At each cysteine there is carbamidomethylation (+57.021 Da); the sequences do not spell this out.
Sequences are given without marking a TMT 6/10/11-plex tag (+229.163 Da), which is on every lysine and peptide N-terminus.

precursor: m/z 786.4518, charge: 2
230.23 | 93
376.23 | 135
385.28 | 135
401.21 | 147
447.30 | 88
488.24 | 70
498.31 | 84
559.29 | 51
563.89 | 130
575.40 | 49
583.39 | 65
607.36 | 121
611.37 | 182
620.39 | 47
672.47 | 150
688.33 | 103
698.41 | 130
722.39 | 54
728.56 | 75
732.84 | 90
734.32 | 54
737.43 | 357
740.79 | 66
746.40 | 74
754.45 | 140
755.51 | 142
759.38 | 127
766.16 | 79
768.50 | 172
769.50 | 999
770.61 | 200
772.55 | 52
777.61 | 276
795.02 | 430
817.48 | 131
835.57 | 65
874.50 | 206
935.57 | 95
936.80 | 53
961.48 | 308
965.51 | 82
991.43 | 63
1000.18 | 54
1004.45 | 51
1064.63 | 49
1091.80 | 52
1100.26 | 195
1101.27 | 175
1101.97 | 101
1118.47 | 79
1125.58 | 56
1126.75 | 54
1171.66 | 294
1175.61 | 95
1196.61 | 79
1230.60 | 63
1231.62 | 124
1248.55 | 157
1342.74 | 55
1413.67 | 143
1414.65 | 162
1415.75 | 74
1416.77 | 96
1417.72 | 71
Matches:
1) GNPISGPICAK, firm
Modified residues: only the fixed ones
Chemical formula: C63[13C]8H120N16[15N]2O19S
Monoisotopic mass: 1570.8907 Da
Share of listed intensity explained: 35%
Observed mass: 1570.889 Da
Residues whose order the peaks leave open: G1-N2, P7-I8
Fragment ions:
| m/z | ion |
|---|---|
| 376.23 | y1 +K |
| 447.30 | y2 +A |
| 607.36 | y3 +C |
| 817.48 | y5 +PI |
| 874.50 | y6 +G |
| 961.48 | y7 +S |
| 1171.66 | y9 +PI |
| 401.21 | b2 +GN |
| 498.31 | b3 +P |
| 611.37 | b4 +I |
| 698.41 | b5 +S |
| 755.51 | b6 +G |
| 965.51 | b8 +PI |
| 1125.58 | b9 +C |
| 1196.61 | b10 +A |
| 737.43 | b6-H2O |
| 835.57 | b7-NH3 |
| 583.39 | a4 |
| 777.61 | parent-H2O^2 |

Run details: The sample is from Homo sapiens. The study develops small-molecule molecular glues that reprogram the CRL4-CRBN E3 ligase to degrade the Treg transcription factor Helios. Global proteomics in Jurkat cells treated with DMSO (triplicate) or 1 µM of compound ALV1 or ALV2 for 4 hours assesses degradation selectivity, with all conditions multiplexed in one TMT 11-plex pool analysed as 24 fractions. Sample details: run type: fraction series; strain: Jurkat; material: cells; health: T-cell acute lymphoblastic leukemia cell line; time: 4 hours; tmt channels: vehicle (DMSO) x3, ALV1 1 µM, ALV2 1 µM; fraction: 4. The protease here was trypsin. Note that the data were acquired on Orbitrap Fusion Lumos with CID fragmentation. Low-resolution MS/MS; allow 0.5 m/z on fragment masses.